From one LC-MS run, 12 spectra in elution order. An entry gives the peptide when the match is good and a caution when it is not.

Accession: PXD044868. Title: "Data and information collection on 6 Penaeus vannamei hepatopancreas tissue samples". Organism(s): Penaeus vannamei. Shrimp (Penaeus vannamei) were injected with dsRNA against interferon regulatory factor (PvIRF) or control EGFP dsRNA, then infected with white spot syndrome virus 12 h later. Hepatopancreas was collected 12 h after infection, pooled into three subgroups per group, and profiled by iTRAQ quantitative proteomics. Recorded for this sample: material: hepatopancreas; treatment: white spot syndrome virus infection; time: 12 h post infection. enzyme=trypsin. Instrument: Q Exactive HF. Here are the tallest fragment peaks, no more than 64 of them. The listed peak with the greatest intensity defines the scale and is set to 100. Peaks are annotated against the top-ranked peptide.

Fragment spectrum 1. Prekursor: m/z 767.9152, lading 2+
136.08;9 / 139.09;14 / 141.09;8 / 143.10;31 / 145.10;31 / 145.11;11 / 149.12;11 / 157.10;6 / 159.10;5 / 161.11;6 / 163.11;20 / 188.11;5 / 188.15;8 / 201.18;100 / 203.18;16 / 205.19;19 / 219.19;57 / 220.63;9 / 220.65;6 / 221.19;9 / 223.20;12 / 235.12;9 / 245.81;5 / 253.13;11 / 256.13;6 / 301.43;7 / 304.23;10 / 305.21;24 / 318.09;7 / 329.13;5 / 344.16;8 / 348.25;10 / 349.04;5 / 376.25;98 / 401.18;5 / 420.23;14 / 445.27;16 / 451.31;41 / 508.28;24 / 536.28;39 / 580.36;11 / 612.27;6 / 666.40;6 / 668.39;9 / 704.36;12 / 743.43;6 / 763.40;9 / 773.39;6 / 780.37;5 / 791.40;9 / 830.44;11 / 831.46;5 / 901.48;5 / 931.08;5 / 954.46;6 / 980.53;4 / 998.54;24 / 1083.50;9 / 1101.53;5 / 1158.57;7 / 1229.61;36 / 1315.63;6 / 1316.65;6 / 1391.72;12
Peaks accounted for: 136.08 [immonium Y], 256.13 [PAS internal], 305.21 [whole tag], 329.13 [C[Carbamidomethyl]PA internal], 348.25 [a1], 376.25 [b1], 451.31 [y1], 508.28 [a2], 536.28 [b2], 580.36 [y2], 704.36 [b4], 763.40 [a5], 773.39 [b5-H2O], 791.40 [b5], 830.44 [y4], 901.48 [y5], 954.46 [b6], 980.53 [y6-H2O], 998.54 [y6], 1083.50 [b7], 1158.57 [y7]
Plausible peptides:
* [iTRAQ8plex]-AC[Carbamidomethyl]PASYEK[iTRAQ8plex] picked at isotope +1	high, 99%
Elemental formula: C53[13C]14H108N16[15N]2O20S
Species: Penaeus vannamei
Observed mass: 1533.816 Da (M+1 peak)

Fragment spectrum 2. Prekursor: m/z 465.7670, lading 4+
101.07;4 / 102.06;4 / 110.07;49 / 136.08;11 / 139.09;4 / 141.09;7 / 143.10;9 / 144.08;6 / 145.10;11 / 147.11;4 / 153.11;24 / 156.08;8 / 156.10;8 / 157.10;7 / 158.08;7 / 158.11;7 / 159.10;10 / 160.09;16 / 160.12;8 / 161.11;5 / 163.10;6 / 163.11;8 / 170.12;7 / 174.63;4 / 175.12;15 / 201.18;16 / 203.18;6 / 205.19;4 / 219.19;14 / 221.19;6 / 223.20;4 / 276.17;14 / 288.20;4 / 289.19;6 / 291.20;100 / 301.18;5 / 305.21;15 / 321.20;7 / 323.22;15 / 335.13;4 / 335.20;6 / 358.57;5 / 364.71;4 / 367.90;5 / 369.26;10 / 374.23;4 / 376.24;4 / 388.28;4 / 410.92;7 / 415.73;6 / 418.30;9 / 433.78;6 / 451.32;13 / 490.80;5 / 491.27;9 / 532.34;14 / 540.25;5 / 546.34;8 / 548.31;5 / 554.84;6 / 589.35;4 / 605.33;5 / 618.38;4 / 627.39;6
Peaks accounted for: 101.07 [immonium Q], 102.06 [immonium E], 175.12 [y1], 276.17 [y2], 369.26 [b1²⁺], 433.78 [b2²⁺], 490.80 [b3²⁺], 554.84 [b4²⁺], 605.33 [y5]
Plausible peptides:
* [iTRAQ8plex]-K[iTRAQ8plex]ENQFTIDTR	fairly high, 85%
Elemental formula: C67[13C]14H134N22[15N]2O25
Species: Penaeus vannamei
Observed mass: 1859.039 Da

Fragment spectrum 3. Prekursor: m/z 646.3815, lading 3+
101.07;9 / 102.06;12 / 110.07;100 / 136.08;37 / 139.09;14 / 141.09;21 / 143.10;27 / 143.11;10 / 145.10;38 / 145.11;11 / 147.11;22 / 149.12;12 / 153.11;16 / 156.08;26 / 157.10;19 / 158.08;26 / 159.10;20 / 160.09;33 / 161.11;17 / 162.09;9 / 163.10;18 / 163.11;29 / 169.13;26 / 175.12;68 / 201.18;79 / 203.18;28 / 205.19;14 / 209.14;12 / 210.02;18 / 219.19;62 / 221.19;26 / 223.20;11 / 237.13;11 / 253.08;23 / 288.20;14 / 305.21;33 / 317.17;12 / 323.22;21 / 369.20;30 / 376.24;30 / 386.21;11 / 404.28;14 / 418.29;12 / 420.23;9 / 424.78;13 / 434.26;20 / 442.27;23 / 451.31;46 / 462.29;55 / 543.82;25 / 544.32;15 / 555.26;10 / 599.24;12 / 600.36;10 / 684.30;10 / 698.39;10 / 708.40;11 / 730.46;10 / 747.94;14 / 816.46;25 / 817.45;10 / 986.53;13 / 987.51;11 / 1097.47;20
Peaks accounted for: -
Plausible peptides: none found
Observed mass: 1936.123 Da

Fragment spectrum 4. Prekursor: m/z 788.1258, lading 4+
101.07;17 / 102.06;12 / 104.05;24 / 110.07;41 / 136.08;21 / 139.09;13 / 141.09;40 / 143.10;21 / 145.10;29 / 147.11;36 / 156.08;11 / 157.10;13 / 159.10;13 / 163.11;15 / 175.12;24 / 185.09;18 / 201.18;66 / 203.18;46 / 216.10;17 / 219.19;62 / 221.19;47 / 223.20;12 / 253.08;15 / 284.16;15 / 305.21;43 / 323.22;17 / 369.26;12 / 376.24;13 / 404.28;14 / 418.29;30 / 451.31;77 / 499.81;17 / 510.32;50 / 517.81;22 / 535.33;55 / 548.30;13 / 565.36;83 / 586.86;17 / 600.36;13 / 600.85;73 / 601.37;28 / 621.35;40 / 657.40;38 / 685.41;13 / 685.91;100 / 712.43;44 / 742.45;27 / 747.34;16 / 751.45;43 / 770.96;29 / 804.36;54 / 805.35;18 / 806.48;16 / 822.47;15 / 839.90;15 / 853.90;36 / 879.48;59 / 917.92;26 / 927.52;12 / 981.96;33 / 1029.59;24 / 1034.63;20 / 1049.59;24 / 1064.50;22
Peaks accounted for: 101.07 [immonium Q], 102.06 [immonium E], 104.05 [immonium M], 110.07 [immonium H], 136.08 [immonium Y], 451.31 [y1], 565.36 [y2], 712.43 [y3], 747.34 [b12²⁺], 804.36 [b13²⁺], 822.47 [y4-H2O], 853.90 [b14²⁺], 917.92 [b15²⁺], 927.52 [y5], 981.96 [b17²⁺], 1064.50 [b9]
Plausible peptides:
* NDRDSYVTIHYENVQAGMESQFNK[iTRAQ8plex]	fairly high, 90%
Elemental formula: C128[13C]7H205N38[15N]O46S
Species: Penaeus vannamei
Observed mass: 3148.474 Da

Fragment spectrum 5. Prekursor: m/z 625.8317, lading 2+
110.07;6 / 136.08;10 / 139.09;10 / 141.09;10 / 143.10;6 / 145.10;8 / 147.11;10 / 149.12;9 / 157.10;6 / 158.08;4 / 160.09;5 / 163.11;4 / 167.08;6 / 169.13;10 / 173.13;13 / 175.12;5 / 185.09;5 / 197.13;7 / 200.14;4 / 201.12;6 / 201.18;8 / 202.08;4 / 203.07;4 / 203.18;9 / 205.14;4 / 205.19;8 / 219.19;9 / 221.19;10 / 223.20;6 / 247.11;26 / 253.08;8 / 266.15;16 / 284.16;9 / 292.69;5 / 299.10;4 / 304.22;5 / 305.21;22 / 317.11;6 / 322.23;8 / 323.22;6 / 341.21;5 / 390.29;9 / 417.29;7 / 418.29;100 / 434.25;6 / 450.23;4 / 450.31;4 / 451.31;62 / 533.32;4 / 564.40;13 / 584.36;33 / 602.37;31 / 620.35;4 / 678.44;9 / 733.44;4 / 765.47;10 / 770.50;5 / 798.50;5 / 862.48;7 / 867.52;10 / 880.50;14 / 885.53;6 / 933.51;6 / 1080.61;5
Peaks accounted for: 247.11 [y2], 434.25 [b1], 533.32 [b2], 620.35 [b3], 733.44 [b4], 862.48 [b5], 933.51 [b6]
Plausible peptides:
* [iTRAQ8plex]-EVSLEAAPM	fairly high, 85%
Elemental formula: C47[13C]7H91N12[15N]O18S
Species: Penaeus vannamei
Observed mass: 1249.649 Da

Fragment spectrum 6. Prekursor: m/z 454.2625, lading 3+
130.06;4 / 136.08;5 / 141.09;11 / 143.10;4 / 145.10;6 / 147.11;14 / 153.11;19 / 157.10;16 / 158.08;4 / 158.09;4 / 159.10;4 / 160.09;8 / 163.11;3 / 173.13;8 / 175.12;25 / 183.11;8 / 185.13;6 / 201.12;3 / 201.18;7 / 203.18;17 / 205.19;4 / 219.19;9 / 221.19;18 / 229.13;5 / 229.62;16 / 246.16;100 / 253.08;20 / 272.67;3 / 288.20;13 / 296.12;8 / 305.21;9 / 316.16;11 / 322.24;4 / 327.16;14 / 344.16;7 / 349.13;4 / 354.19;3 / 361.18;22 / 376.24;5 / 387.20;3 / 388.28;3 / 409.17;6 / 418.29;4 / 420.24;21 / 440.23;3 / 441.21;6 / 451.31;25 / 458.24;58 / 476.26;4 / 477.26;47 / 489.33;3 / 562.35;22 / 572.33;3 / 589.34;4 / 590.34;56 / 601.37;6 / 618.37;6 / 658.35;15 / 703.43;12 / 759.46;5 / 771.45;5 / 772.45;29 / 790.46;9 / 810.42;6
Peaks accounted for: 158.09 [y1-NH3], 173.13 [LS-CO internal], 175.12 [y1], 183.11 [LS-H2O internal], 201.12 [LS internal], 229.13 [y2-NH3], 229.62 [y4²⁺], 246.16 [y2], 344.16 [y3-NH3], 361.18 [y3], 420.24 [b1], 440.23 [y4-H2O], 441.21 [y4-NH3], 458.24 [y4], 477.26 [b2], 562.35 [a3], 572.33 [b3-H2O], 590.34 [b3], 658.35 [y6], 703.43 [b4], 772.45 [b5-H2O], 790.46 [b5]
Plausible peptides:
* [iTRAQ8plex]-DGLLSIPN[Deamidated]AR	high, 99%
Elemental formula: C52[13C]7H101N16[15N]O19
Species: Penaeus vannamei
Observed mass: 1359.766 Da

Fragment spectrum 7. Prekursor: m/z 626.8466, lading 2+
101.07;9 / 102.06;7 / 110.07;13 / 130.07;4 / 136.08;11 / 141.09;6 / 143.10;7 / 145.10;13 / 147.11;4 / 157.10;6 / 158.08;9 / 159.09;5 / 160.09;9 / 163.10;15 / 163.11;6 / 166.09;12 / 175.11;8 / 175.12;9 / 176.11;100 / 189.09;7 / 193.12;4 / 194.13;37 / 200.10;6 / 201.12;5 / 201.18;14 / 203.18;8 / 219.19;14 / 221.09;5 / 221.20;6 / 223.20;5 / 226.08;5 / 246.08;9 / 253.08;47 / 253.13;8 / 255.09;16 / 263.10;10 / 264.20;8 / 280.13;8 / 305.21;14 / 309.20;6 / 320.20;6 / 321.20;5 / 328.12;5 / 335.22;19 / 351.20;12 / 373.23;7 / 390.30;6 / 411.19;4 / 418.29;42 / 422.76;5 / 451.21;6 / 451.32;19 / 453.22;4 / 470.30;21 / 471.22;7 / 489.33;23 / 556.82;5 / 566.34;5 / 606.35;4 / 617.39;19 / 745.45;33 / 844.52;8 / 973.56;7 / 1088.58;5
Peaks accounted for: 101.07 [immonium Q], 102.06 [immonium E], 166.09 [y1], 263.10 [y2-NH3], 280.13 [y2], 390.30 [a1], 418.29 [b1], 471.22 [QVEN internal], 489.33 [b2], 617.39 [b3], 745.45 [b4], 844.52 [b5], 973.56 [b6]
Plausible peptides:
* [iTRAQ8plex]-IAQQVENF	high, 99%
Elemental formula: C49[13C]7H89N14[15N]O17
Observed mass: 1251.679 Da

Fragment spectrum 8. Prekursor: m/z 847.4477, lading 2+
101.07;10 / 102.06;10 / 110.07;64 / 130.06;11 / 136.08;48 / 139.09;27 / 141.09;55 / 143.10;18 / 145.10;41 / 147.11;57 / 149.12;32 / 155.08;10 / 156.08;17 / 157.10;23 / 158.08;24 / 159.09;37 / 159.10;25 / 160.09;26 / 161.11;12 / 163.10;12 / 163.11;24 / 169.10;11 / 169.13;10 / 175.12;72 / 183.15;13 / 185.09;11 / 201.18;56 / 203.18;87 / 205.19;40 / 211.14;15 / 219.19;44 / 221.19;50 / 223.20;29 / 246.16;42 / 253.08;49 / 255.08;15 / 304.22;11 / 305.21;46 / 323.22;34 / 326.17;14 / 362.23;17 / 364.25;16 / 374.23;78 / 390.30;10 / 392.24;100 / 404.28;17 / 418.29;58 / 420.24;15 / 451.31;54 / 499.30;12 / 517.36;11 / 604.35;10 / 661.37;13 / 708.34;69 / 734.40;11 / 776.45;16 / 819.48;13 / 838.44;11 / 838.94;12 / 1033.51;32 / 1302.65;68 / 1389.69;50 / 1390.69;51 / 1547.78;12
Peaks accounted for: 102.06 [immonium E], 159.09 [immonium W], 175.12 [y1], 246.16 [y2], 326.17 [PLD internal], 364.25 [a1], 661.37 [b4], 708.34 [y5], 838.44 [p-H2O²⁺], 838.94 [p-NH3²⁺], 1033.51 [y8], 1302.65 [y11]
Plausible peptides:
* [iTRAQ8plex]-SPTAPLDFWEAR	medium, 75%
Observed mass: 1692.881 Da

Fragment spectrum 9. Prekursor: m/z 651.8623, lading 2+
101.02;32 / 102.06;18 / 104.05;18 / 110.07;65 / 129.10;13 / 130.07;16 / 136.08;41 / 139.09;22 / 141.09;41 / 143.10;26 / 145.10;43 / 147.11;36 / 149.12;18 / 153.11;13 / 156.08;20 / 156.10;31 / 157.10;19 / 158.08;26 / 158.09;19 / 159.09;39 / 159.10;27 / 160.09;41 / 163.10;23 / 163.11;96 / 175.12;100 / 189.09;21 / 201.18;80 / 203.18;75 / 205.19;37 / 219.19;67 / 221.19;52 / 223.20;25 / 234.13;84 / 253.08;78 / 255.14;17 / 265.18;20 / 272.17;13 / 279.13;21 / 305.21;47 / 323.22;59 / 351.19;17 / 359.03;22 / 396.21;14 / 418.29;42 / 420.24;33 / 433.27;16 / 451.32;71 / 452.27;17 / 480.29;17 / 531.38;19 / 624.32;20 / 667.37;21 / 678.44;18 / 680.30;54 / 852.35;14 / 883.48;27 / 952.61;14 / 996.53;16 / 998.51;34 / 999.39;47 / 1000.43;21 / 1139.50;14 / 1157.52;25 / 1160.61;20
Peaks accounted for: 158.09 [y1-NH3], 175.12 [y1], 255.14 [y2-NH3], 272.17 [y2], 420.24 [b1], 883.48 [y7]
Plausible peptides:
* [iTRAQ8plex]-DFVFFAPR	very low, 30%
Observed mass: 1301.710 Da

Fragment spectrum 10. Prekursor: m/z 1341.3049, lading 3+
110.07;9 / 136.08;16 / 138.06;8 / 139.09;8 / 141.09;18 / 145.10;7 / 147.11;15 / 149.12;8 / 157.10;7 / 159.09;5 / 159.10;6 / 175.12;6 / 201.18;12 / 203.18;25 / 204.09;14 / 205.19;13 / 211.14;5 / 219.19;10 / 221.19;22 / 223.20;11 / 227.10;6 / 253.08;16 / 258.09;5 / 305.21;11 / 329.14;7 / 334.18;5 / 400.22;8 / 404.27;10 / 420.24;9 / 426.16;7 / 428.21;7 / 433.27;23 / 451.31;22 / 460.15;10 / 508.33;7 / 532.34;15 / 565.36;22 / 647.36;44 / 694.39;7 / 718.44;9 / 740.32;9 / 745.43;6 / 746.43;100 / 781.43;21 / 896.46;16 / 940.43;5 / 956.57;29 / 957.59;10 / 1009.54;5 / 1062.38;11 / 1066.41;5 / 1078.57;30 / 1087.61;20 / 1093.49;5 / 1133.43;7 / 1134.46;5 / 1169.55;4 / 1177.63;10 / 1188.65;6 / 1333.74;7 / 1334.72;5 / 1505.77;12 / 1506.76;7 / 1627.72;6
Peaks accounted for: 136.08 [immonium Y], 305.21 [whole tag], 329.14 [VGN[Deamidated]G internal], 334.18 [AVY internal], 433.27 [b1], 451.31 [y1], 508.33 [y2], 532.34 [b2], 565.36 [y3], 647.36 [b3], 694.39 [y4], 746.43 [b4], 781.43 [y5], 896.46 [y6], 956.57 [b6], 1009.54 [y7]
Plausible peptides:
* [iTRAQ8plex]-QVDVPIM[Oxidation]TNDDC[Carbamidomethyl]N[Deamidated]AVYGIVGN[Deamidated]GVVC[Carbamidomethyl]IDSEGGK[iTRAQ8plex]	low, 40%
* [iTRAQ8plex]-QVDVPIM[Oxidation]TN[Deamidated]DDC[Carbamidomethyl]NAVYGIVGN[Deamidated]GVVC[Carbamidomethyl]IDSEGGK[iTRAQ8plex]	very low, 35%
* [iTRAQ8plex]-QVDVPIM[Oxidation]TN[Deamidated]DDC[Carbamidomethyl]N[Deamidated]AVYGIVGNGVVC[Carbamidomethyl]IDSEGGK[iTRAQ8plex]	very low, 10%
Observed mass: 4020.893 Da

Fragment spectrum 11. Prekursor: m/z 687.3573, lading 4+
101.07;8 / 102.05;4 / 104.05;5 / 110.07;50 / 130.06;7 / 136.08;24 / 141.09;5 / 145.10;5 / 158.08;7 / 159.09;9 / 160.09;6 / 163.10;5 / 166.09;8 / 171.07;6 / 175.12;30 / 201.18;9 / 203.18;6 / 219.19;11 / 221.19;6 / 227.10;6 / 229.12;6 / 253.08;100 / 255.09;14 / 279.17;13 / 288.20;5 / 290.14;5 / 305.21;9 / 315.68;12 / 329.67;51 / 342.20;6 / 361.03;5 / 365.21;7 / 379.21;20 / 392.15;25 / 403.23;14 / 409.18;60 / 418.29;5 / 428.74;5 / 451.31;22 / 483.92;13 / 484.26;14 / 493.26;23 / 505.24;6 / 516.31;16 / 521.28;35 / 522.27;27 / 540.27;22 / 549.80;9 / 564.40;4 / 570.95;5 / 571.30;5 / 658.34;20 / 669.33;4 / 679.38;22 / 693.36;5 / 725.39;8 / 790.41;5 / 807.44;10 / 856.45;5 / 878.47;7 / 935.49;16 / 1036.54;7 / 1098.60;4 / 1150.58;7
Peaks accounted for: 101.07 [immonium Q], 102.05 [immonium E], 110.07 [immonium H], 136.08 [immonium Y], 175.12 [y1], 229.12 [VE internal], 290.14 [y2], 329.67 [b3²⁺], 342.20 [VEI internal], 379.21 [b4²⁺], 403.23 [y3], 428.74 [b5²⁺], 483.92 [b10³⁺], 484.26 [b6-H2O²⁺], 493.26 [b6²⁺], 516.31 [y4], 521.28 [b2], 549.80 [b7²⁺], 570.95 [b12³⁺], 658.34 [b3], 679.38 [y5], 725.39 [b10²⁺], 790.41 [y6-NH3], 807.44 [y6], 878.47 [y7], 935.49 [y8], 1036.54 [y9], 1098.60 [b7], 1150.58 [y10]
Plausible peptides:
* [iTRAQ8plex]-TDHVVEIVHDFNTGAQYIIDR	high, 99%
Elemental formula: C115[13C]7H188N33[15N]O38
Species: Penaeus vannamei
Observed mass: 2745.400 Da

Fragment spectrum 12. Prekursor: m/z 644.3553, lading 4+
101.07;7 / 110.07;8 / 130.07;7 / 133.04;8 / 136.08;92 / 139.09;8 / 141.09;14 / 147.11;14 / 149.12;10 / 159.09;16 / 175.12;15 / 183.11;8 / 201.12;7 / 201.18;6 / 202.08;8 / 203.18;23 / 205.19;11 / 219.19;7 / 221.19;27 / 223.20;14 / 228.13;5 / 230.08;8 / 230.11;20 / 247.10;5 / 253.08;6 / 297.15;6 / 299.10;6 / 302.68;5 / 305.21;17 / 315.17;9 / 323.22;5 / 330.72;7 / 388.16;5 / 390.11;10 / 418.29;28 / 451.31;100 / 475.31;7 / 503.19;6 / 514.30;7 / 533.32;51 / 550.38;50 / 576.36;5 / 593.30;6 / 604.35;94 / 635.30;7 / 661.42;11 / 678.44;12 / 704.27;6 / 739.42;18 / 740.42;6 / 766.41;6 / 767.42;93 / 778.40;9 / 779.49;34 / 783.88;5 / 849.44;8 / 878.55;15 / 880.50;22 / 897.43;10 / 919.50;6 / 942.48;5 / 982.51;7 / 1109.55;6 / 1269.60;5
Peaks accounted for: 101.07 [immonium Q], 133.04 [immonium C(cam)], 136.08 [immonium Y], 230.11 [TQ internal], 297.15 [LNS-H2O internal], 315.17 [LNS internal], 388.16 [C[Carbamidomethyl]LN internal], 390.11 [NN[Deamidated]C[Carbamidomethyl] internal], 418.29 [b1], 451.31 [y1], 533.32 [b2], 550.38 [y2], 576.36 [a3], 604.35 [b3], 661.42 [y3-NH3], 678.44 [y3], 739.42 [a4], 767.42 [b4], 779.49 [y4], 878.55 [y5], 880.50 [b5], 1109.55 [b7], 1269.60 [b8]
Plausible peptides:
* [iTRAQ8plex]-LDAYINN[Deamidated]C[Carbamidomethyl]LNSLVTQVK[iTRAQ8plex]	low, 50%
* [iTRAQ8plex]-LDAYIN[Deamidated]NC[Carbamidomethyl]LNSLVTQVK[iTRAQ8plex]	low, 40%
Species: Penaeus vannamei
Observed mass: 2573.392 Da